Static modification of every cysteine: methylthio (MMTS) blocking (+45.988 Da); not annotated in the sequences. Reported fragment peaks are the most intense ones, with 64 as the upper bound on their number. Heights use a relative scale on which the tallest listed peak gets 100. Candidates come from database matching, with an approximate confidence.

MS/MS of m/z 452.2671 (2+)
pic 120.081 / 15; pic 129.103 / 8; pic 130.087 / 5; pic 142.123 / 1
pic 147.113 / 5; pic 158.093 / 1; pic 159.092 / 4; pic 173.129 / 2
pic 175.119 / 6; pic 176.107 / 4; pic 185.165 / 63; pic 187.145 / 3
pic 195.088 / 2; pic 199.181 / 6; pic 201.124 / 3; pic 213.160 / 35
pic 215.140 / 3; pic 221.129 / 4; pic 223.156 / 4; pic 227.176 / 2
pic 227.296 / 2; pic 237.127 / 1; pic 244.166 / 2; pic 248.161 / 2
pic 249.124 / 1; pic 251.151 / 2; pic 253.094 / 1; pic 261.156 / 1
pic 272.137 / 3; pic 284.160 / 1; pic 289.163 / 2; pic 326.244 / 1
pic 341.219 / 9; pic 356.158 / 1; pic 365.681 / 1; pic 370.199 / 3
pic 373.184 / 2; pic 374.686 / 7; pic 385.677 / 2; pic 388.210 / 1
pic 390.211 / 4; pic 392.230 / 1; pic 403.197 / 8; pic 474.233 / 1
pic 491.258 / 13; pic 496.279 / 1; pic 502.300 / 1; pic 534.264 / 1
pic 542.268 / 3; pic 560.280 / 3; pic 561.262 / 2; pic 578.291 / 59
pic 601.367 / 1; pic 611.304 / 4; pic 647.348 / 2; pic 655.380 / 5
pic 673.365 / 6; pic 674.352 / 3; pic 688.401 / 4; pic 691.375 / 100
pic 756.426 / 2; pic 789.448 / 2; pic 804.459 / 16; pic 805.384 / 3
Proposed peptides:
1. VLLSTTNR (99%)
Share of listed intensity explained: 72%
Cleavages seen: 7 of 7
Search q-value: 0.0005
Matched peaks:
y1-NH3: 158.093
int. LS-CO: 173.129
y1: 175.119
a2: 185.165
int. LL-CO: 199.181
int. LS: 201.124
b2: 213.160
int. LL: 227.176
y4-H2O 2+: 237.127
y2-NH3: 272.137
y2: 289.163
b3: 326.244
y3-NH3: 373.184
y3: 390.211
y4-NH3: 474.233
y4: 491.258
y5-H2O: 560.280
y5-NH3: 561.262
y5: 578.291
y6-H2O: 673.365
y6-NH3: 674.352
y6: 691.375
y7: 804.459

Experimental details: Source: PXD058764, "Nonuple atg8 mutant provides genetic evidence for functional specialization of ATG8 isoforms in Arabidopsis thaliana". Species: Arabidopsis thaliana. Experimental condition: strain: Col-0; material: seedlings, 7-day-old; extract: streptavidin pull-down of biotinylated proteins, on-bead trypsin digest. The digesting enzyme was trypsin. Spectra from Orbitrap Exploris 480, fragmentation method HCD.